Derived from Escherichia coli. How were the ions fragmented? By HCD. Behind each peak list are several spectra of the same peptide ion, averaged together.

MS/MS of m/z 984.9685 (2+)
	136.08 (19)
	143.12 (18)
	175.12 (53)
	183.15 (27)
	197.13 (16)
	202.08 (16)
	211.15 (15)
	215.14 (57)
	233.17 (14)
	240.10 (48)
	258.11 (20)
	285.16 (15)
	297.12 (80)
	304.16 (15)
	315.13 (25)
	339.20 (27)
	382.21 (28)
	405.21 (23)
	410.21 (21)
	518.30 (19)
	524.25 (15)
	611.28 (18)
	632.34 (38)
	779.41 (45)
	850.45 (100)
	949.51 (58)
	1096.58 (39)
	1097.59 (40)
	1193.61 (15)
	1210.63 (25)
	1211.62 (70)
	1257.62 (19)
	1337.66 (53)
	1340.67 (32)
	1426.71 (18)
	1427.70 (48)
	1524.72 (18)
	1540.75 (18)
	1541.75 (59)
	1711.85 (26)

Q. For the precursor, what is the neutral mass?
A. The calculation (m/z − 1.00728) × 2 returns 1967.922 Da.

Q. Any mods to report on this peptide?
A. Yes, report deamidation on N8.

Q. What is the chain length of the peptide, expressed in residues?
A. The peptide is 17 residues long.

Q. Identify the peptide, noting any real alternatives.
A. EQGLNSEN[+0.9840]FVAFNLTER, probability 99%

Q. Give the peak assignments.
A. 175.12: y1 +R, 304.16: y2 +E, 405.21: y3 +T, 518.30: y4 +L, 632.34: y5 +N, 779.41: y6 +F, 850.45: y7 +A, 949.51: y8 +V, 1096.58: y9 +F, 1211.62: y10 +N[+0.9840], 1340.67: y11 +E, 1427.70: y12 +S, 1541.75: y13 +N, 1711.85: y15 +GL, 258.11: b2 +EQ, 315.13: b3 +G, 1193.61: y10-H2O, 1524.72: y13-NH3, 240.10: b2-H2O, 297.12: b3-H2O, 410.21: b4-H2O, 524.25: b5-H2O, 611.28: b6-H2O, 197.13: internal LT-H2O, 202.08: internal NS, 215.14: internal LT, 285.16: internal GLN, 1097.59: y9 iso1

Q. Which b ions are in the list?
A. b2 and b3.

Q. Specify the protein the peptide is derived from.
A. Phosphoenolpyruvate carboxykinase (ATP) (pckA, P22259), residues 182 to 198.

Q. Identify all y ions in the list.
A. y1, y2, y3, y4, y5, y6, y7, y8, y9, y10, y11, y12, y13 and y15.